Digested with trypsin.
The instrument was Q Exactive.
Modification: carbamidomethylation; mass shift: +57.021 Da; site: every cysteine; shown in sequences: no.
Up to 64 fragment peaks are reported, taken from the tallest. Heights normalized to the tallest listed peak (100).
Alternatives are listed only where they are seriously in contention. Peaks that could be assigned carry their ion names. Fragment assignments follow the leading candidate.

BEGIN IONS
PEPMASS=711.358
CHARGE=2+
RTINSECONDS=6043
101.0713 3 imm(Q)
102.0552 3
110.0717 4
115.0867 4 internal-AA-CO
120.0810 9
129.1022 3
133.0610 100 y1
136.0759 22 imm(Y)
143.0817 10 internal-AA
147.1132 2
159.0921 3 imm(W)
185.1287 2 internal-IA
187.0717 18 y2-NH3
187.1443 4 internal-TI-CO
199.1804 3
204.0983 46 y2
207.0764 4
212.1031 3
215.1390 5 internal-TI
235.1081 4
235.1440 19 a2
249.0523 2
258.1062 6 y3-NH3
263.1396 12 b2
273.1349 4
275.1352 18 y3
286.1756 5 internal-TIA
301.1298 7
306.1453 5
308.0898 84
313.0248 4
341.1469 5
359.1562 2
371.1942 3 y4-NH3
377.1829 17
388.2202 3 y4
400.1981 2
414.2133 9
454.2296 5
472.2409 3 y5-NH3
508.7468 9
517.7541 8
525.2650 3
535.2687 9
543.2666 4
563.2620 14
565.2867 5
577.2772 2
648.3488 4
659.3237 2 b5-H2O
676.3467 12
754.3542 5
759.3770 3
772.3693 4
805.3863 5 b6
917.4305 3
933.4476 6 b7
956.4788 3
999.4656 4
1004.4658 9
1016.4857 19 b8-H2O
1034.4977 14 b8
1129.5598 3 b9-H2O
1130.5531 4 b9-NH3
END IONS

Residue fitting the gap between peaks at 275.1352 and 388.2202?
Delta = 113.0850; match: leucine or isoleucine (L/I) (residue mass 113.0841).

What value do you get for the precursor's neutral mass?
1420.701 Da, which is the difference m/z − 1.00728 multiplied by 2.

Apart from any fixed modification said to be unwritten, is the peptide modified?
None.

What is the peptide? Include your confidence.
YVDWIQQTIAAN (0.99)